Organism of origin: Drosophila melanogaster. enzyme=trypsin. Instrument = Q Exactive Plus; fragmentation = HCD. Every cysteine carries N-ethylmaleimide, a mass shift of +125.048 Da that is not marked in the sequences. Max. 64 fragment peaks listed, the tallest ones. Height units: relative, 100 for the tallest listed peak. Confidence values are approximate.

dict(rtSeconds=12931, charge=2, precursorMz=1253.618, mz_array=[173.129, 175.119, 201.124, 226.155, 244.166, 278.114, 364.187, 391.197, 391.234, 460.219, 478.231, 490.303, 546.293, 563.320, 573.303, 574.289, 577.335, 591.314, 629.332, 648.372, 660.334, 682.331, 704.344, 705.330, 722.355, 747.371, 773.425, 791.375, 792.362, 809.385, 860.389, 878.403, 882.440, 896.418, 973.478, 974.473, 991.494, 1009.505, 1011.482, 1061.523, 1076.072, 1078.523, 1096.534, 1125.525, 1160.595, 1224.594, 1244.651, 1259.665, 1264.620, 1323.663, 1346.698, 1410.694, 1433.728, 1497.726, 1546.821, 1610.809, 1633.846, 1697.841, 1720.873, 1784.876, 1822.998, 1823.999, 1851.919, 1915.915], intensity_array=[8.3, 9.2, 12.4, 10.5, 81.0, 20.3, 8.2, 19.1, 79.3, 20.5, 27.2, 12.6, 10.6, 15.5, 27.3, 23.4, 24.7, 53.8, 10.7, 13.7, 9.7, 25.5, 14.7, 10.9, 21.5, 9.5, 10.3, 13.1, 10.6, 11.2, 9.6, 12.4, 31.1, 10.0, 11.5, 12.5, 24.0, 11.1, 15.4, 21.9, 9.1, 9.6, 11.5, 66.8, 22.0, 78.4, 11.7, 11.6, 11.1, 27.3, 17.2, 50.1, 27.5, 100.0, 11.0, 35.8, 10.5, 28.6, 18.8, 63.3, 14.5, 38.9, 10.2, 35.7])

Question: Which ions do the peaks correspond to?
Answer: y14 (1497.726), y2 (244.166), y3 (391.234), y11 (1224.594), y10 (1125.525), y17 (1784.876), b5 (591.314), y13 (1410.694), y15 (1610.809), y18 (1915.915), y8 (882.440), y16 (1697.841), y14-64 (1433.728), y12 (1323.663), b5-18 (573.303), b4 (478.231), y5 (577.335), b9-18 (991.494), b5-17 (574.289), y11-64 (1160.595), y10-64 (1061.523), b6 (722.355), b4-18 (460.219), internal YN (278.114), internal IYN (391.197), y17-64 (1720.873), y13-64 (1346.698), a5 (563.320), y9 (1011.482), b6-18 (704.344), y6 (648.372), b7-18 (791.375), y4 (490.303), b8-18 (878.403), b2 (201.124), y12-64 (1259.665), b10 (1096.534), b7 (809.385), b12-18 (1264.620), b9 (1009.505), y15-64 (1546.821), b6-17 (705.330), b7-17 (792.362), y16-64 (1633.846), y2-18 (226.155), y18-64 (1851.919), b8 (896.418), b10-18 (1078.523), a2 (173.129), b3 (364.187)

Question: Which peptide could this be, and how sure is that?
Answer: SIYNLMSSLSSVVNESM(+15.99)ASVFPK
Certainty: 99%

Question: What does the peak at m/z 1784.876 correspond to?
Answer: It is y17 at m/z 1784.876: the last 17 residues (SSLSSVVNESMASVFPK), charge 1+.